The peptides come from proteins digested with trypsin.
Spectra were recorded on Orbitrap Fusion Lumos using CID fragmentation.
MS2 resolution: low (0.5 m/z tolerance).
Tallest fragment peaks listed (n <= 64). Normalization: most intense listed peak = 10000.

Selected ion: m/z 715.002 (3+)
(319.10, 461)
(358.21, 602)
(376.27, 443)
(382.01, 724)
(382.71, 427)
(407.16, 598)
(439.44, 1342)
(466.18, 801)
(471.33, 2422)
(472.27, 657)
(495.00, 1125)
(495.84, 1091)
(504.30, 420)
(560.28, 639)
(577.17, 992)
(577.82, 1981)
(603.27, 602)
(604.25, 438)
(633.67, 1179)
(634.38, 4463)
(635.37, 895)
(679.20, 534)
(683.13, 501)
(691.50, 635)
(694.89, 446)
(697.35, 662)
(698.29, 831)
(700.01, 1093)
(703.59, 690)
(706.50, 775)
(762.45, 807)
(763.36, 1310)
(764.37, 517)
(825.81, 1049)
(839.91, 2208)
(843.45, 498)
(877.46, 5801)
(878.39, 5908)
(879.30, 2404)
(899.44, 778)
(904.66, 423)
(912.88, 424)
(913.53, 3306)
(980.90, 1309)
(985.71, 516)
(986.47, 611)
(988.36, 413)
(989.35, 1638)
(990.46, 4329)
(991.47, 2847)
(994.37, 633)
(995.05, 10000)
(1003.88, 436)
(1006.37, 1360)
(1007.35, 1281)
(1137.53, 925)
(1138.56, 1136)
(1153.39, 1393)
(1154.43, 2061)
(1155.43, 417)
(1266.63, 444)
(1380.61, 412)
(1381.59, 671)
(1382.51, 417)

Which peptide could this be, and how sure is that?
[TMT6plex]-QIYQDLFQDC[Carbamidomethyl]HFYH
Confidence: near certain
Other candidates: none

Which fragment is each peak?
m/z 319.10: y2+
m/z 466.18: y3+
m/z 603.27: y4+
m/z 763.36: y5+
m/z 878.39: y6+
m/z 1006.37: y7+
m/z 1153.39: y8+
m/z 577.17: y8++
m/z 1266.63: y9+
m/z 1381.59: y10+
m/z 358.21: b1+
m/z 471.33: b2+
m/z 634.38: b3+
m/z 762.45: b4+
m/z 877.46: b5+
m/z 990.46: b6+
m/z 1137.53: b7+
m/z 1380.61: b9+
m/z 912.88: b12++
m/z 994.37: b13++
m/z 988.36: y7-H2O+
m/z 989.35: y7-NH3+
m/z 560.28: b7-H2O++
m/z 439.44: b5++ or y6++
m/z 633.67: y9++ or b8++
m/z 472.27: b2+ iso1
m/z 635.37: b3+ iso1
m/z 764.37: y5+ iso1
m/z 879.30: y6+ iso1
m/z 991.47: b6+ iso1
m/z 1382.51: y10+ iso1

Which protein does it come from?
Outer kinetochore KNL1 complex subunit KNL1 (KNL1, Q8NG31), residues 2329 to 2342.

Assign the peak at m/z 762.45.
The annotation at m/z 762.45 is b4+, which stands for the first 4 residues (QIYQ), charge 1+.

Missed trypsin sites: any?
Zero missed sites.

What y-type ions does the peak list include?
y2, y3, y4, y5, y6, y7, y8, y9 and y10.